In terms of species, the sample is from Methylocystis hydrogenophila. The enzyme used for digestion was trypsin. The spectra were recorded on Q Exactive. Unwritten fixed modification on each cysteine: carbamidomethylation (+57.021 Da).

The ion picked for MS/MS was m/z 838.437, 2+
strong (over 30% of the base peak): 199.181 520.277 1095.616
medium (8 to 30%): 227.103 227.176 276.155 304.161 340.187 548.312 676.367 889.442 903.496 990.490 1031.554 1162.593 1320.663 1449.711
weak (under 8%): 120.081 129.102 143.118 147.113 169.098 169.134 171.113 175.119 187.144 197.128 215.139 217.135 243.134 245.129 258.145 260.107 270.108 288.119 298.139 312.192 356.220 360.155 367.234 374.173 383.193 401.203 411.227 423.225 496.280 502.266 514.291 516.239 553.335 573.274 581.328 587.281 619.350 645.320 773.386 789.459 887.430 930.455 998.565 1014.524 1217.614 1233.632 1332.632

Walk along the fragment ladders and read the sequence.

The precursor ion at m/z 838.437 carries charge 2+, so its neutral mass is 1674.859 Da.

The y ions, taken from the C-terminus, build up from water plus a proton (19.018):
y1 147.113: +128.095 = K
y2 276.155: +129.042 = E
y3 423.225: +147.070 = F
y4 520.277: +97.052 = P
y5 619.350: +99.073 = V
y6 676.367: +57.017 = G
y7 789.459: +113.092 = L/I
y8 903.496: +114.037 = N
y9 1031.554: +128.058 = Q
y10 1162.593: +131.039 = M
y11 1233.632: +71.039 = A
y12 1320.663: +87.031 = S
y13 1449.711: +129.048 = E
From the end of the y ladder to the whole peptide (MH+): 226.16 = possibly L/I + L/I

b series, N-terminal residue first, counted from a proton (1.007):
b2 227.176: +226.169 = possibly L/I + L/I
b3 356.220: +129.044 = E
b5 514.291: +158.071 = possibly A + S, or G + T (order not shown)
b7 773.386: +259.095 = possibly C(+57.02) + V, or M + Q (order not shown)
b8 887.430: +114.044 = N

Combined: [gap 226.169]ESAMQNLGVPFEK. These steps give only the mass of each gap. Any L could be I.

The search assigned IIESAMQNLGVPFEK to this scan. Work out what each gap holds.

226.169: II, 226.168 by calculation
Peptide mass: 1674.865 Da (calculated).

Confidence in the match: confident, 99%
Peak labels:
mz,ion
120.081,imm(F)
129.102,y1-H2O+
143.118,internal LG-CO
147.113,y1+
171.113,internal LG
199.181,a2+
215.139,internal IE-CO
217.135,internal PF-CO
227.176,b2+
243.134,internal IE
245.129,internal PF
258.145,y2-H2O+
260.107,internal MQ
270.108,internal ESA-H2O
276.155,y2+
288.119,internal ESA
356.220,b3+
367.234,internal LGVP
374.173,internal PFE
401.203,internal IESA
423.225,y3+
496.280,b5-H2O+
502.266,y4-H2O+
514.291,b5+
520.277,y4+
619.350,y5+
676.367,y6+
773.386,b7+
789.459,y7+
887.430,b8+
903.496,y8+
1014.524,y9-NH3+
1031.554,y9+
1162.593,y10+
1233.632,y11+
1320.663,y12+
1449.711,y13+
Likely interfering peptide: VPFDNLTPLYPDER (2+), giving y1+ 175.119, b2+ 197.128, y2+ 304.161, y4+ 516.239, y7+ 889.442, y8+ 990.490, y10+ 1217.614